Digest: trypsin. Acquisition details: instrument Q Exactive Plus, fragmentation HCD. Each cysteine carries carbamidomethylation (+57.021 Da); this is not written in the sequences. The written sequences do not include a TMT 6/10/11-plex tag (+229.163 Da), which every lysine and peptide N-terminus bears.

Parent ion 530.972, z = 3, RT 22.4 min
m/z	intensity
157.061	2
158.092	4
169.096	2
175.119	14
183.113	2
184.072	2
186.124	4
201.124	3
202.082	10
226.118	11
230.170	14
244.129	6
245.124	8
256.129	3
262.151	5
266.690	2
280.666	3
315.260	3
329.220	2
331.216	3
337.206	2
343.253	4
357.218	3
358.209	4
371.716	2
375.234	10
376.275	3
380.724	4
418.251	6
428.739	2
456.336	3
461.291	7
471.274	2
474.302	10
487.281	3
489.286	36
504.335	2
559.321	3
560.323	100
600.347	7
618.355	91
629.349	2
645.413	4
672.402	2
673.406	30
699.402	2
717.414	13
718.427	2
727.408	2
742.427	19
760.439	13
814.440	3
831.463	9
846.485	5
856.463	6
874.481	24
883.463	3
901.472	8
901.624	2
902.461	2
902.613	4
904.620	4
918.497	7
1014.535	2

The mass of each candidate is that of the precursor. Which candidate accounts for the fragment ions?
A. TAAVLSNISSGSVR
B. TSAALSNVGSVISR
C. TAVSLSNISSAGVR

Select B (TSAALSNVGSVISR).

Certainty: 99%
Marked peaks: {"b4+": 560.32, "y6+": 618.36, "b3+": 489.29, "b5+": 673.41, "b7+": 874.48, "b6-H2O+": 742.43, "whole tag": 230.17, "y1+": 175.12, "b6+": 760.44, "VGS-H2O internal": 226.12, "SN internal": 202.08, "y3+": 375.23, "y4+": 474.30, "y8+": 831.46, "y9-NH3+": 901.47, "y2-NH3+": 245.12, "y9+": 918.50, "a3+": 461.29, "y6-H2O+": 600.35, "b7-H2O+": 856.46, "VGS internal": 244.13, "b2+": 418.25, "y2+": 262.15, "a7+": 846.49, "a5+": 645.41, "y3-NH3+": 358.21, "y1-NH3+": 158.09, "LS internal": 201.12, "y8-NH3+": 814.44, "b1+": 331.22, "b3-H2O+": 471.27, "LS-H2O internal": 183.11, "SN-H2O internal": 184.07}